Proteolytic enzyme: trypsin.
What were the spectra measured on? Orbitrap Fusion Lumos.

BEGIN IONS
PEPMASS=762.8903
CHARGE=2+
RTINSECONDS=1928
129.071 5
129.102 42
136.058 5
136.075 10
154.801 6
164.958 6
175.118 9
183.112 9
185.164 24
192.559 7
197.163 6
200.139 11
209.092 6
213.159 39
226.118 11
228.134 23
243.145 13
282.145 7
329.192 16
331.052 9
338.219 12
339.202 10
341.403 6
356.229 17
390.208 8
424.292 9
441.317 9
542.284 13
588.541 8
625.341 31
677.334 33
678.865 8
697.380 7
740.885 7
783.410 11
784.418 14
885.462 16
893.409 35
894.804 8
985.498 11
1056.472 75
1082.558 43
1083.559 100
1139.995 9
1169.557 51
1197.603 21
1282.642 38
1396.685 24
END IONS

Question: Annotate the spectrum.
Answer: 175.118: y1 +R, 390.208: y4 +ASG, 677.334: y6 +WT, 893.409: y8 +TD, 1056.472: y9 +Y, 1169.557: y10 +I, 1282.642: y11 +I, 1396.685: y12 +N, 243.145: b2 +KN, 356.229: b3 +I, 226.118: b2-NH3, 338.219: b3-H2O, 339.202: b3-NH3, 136.075: imm. Y

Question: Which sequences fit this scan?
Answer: KNIIYTDWTASGR (prob. 99%)
Further peaks fit a co-eluting peptide: LVLNPTTSAPAQPGR (2+, m/z 761.42): 213.159: b2, 329.192: y3, 625.341: y6, 783.410: y8, 985.498: y10, 1082.558: y11